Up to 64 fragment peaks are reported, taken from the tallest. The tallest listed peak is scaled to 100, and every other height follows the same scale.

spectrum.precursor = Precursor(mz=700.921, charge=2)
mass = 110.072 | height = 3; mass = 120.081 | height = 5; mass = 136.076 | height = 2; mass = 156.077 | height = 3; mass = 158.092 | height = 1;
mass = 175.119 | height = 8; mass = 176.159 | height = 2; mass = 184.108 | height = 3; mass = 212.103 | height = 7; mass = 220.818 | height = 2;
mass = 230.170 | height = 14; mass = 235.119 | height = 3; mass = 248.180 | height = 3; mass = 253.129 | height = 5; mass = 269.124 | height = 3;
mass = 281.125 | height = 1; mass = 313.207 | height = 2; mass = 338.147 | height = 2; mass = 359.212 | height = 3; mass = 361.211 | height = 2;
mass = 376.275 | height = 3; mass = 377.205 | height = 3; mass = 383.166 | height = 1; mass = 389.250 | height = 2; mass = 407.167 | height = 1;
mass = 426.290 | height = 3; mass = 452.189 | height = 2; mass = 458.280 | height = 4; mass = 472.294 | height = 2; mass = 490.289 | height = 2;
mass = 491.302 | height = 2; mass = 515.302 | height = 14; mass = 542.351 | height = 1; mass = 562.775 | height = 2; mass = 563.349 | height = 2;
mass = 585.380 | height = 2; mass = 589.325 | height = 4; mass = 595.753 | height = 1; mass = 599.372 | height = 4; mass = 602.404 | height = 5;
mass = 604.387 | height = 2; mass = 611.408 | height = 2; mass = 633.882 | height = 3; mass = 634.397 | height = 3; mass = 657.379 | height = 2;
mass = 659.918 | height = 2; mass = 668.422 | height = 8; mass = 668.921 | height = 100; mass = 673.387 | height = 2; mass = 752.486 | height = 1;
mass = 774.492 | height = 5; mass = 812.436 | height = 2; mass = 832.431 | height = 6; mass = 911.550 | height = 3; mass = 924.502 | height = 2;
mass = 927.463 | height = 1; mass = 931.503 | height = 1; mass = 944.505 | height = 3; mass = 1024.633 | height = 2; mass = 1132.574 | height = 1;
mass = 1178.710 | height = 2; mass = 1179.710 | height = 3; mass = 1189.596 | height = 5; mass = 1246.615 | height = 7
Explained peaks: [(668.92, "prec-64^2"), (230.17, "cleaved tag"), (774.49, "y5"), (634.40, "b7^2"), (110.07, "H immonium"), (911.55, "y6"), (377.21, "b1"), (426.29, "b2-64"), (491.30, "y2"), (563.35, "b3-64"), (490.29, "b2"), (604.39, "y3"), (1024.63, "y7")]
ID: [+229.1629]-M[+15.9949]LHGLLK[+229.1629]D (0.90)
Elemental formula: C57[13C]8H111N13[15N]2O16S
Theoretical neutral mass: 1399.8263 Da
Intensity explained: 47%
Bond coverage: 6 of 7
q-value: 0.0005
Order not fixed by the main ion series: G4-L5

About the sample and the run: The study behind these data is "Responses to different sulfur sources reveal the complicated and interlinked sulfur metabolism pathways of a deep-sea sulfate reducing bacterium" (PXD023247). The sample was sourced from Oceanidesulfovibrio marinus. Experimental condition: run type: fraction series; strain: CS1; material: cells. The peptides come from proteins digested with trypsin. The fragmentation method was HCD, and the measurements were made on Q Exactive Plus.